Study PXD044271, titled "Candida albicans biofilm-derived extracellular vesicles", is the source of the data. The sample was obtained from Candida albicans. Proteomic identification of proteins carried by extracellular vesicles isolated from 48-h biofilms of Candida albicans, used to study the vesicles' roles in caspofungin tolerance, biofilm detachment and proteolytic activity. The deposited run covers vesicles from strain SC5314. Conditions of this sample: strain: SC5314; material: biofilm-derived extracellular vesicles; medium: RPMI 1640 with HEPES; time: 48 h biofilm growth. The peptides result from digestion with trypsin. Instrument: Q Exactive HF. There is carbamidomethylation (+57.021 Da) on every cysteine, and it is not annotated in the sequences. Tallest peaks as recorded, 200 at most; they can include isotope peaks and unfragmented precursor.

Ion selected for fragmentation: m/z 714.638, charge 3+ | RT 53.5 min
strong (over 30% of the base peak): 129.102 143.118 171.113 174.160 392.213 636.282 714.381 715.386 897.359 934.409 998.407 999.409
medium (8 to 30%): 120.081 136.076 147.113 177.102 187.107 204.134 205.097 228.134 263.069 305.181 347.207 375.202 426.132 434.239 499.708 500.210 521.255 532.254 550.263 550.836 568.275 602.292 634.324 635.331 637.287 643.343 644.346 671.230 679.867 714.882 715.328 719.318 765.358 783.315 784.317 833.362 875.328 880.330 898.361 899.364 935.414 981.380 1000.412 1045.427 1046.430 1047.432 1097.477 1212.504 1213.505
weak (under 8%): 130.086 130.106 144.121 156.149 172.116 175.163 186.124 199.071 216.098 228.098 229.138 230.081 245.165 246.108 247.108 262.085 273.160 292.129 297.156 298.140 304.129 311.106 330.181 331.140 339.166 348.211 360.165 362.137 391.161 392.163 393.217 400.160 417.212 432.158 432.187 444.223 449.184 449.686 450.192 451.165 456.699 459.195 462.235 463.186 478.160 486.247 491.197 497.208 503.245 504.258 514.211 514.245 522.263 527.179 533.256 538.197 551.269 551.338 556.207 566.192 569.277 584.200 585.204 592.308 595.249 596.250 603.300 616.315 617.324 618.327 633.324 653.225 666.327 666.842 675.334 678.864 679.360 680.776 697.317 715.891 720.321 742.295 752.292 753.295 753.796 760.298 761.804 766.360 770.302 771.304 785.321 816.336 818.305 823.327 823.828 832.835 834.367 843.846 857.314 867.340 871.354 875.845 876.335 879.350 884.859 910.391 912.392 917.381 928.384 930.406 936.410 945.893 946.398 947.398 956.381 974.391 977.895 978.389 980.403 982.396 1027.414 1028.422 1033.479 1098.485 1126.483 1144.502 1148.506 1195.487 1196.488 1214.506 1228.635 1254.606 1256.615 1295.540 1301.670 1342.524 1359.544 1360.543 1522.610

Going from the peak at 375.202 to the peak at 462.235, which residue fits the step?
The gap comes to 87.033. The residue that fits is serine (S), residue mass 87.032.

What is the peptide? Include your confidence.
1) GIGFSGTYM[Oxidation]DVTNM[Oxidation]DESTGK (0.99)

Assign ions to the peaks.
imm. F = 120.081, y1-H2O = 129.102, y1-NH3 = 130.086, y1-H2O isotope = 130.106, imm. Y = 136.076, a2 = 143.118, a2 isotope = 144.121, y1 = 147.113, b2 = 171.113, b2 isotope = 172.116, GF-CO internal = 177.102, y2-H2O = 186.124, y2-NH3 = 187.107, y2 = 204.134, GF internal = 205.097, TN internal = 216.098, SGT-H2O internal = 228.098, b3 = 228.134, b3 isotope = 229.138, SGT internal = 246.108, NM[Oxidation] internal = 262.085, M[Oxidation]D internal = 263.069, GFS internal = 292.129, y3 = 305.181, YM[Oxidation] internal = 311.106, a4 = 347.207, a4 isotope = 348.211, M[Oxidation]DV internal = 362.137, b4 = 375.202, y4 = 392.213, y4 isotope = 393.217, YM[Oxidation]D internal = 426.132, a5 = 434.239, b5-H2O = 444.223, y8++ = 449.184, y8++ isotope = 449.686, b5 = 462.235, M[Oxidation]DVT internal = 463.186, TNM[Oxidation]D internal = 478.160, y9-NH3++ = 491.197, y9++ = 499.708, y9++ isotope = 500.210, y5-H2O = 503.245, y5 = 521.255, y5 isotope = 522.263, TYM[Oxidation]D internal = 527.179, b7-H2O = 602.292, b7-H2O isotope = 603.300, y6 = 636.282, y6 isotope = 637.287, y7-CH4SO = 719.318, y7-CH4SO isotope = 720.321, y13-NH3++ = 753.295, y13-NH3++ isotope = 753.796, y13++ = 761.804, b8-H2O = 765.358, b8-H2O isotope = 766.360, y7 = 783.315, y7 isotope = 784.317, y7 2nd isotope = 785.321, y8-CH4SO = 833.362, y8-CH4SO isotope = 834.367, y16-NH3++ = 875.845, y8-H2O = 879.350, y8-NH3 = 880.330, y8 = 897.359, y8 isotope = 898.361, y8 2nd isotope = 899.364, b9-H2O = 912.392, b9 = 930.406, y9-CH4SO = 934.409, y9-CH4SO isotope = 935.414, y9-CH4SO 2nd isotope = 936.410, y18-NH3++ = 977.895, y18-NH3++ isotope = 978.389, y9-H2O = 980.403, y9-NH3 = 981.380, y9 = 998.407, y9 isotope = 999.409, y9 2nd isotope = 1000.412, b10-H2O = 1027.414, b10-H2O isotope = 1028.422, y10-CH4SO = 1033.479, b10 = 1045.427, b10 isotope = 1046.430, b10 2nd isotope = 1047.432, y10 = 1097.477, y10 isotope = 1098.485, b11-H2O = 1126.483, b11 = 1144.502, y11-CH4SO = 1148.506, y11-NH3 = 1195.487, y11-NH3 isotope = 1196.488, y11 = 1212.504, y11 isotope = 1213.505, y11 2nd isotope = 1214.506, y12-CH4SO = 1295.540, y12 = 1359.544, y12 isotope = 1360.543, y13 = 1522.610

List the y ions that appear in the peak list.
y1, y2, y3, y4, y5, y6, y7, y8, y9, y10, y11, y12 and y13.

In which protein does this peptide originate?
Probable circularly permuted 1,3-beta-glucanase TOS1 (TOS1, A0A1D8PJA8), residues 42 to 61.